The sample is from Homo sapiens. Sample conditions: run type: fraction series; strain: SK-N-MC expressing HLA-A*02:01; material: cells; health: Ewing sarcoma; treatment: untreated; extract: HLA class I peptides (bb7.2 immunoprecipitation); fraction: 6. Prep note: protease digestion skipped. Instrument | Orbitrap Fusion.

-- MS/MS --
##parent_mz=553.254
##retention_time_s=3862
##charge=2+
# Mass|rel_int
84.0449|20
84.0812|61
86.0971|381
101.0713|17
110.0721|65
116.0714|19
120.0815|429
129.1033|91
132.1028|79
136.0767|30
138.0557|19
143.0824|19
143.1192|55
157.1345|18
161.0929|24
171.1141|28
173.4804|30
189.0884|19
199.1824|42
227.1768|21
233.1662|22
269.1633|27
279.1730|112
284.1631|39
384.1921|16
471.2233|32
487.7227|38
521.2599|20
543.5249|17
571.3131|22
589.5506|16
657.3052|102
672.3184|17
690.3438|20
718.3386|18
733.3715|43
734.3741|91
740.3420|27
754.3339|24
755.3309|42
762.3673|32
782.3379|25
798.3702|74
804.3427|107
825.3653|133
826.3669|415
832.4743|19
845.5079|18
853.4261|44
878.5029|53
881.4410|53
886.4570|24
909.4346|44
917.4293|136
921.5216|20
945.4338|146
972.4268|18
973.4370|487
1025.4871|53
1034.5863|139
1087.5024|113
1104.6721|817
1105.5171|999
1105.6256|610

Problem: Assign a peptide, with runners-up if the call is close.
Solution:
1. STLM(+15.99)WSDHL - almost certain, 99%

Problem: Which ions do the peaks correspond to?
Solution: [(86.0971, "imm. L/I"), (110.0721, "imm. H"), (132.1028, "y1"), (161.0929, "a2"), (189.0884, "b2"), (269.1633, "y2"), (284.1631, "b3-18"), (384.1921, "y3"), (471.2233, "y4"), (521.2599, "parent-64(2+)"), (657.3052, "y5"), (740.3420, "y6-64"), (804.3427, "y6"), (853.4261, "y7-64"), (917.4293, "y7")]

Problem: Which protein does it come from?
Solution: Prostaglandin E2 receptor EP3 subtype (PTGER3, P43115), residues 380 to 388.

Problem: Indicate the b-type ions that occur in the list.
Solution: b2.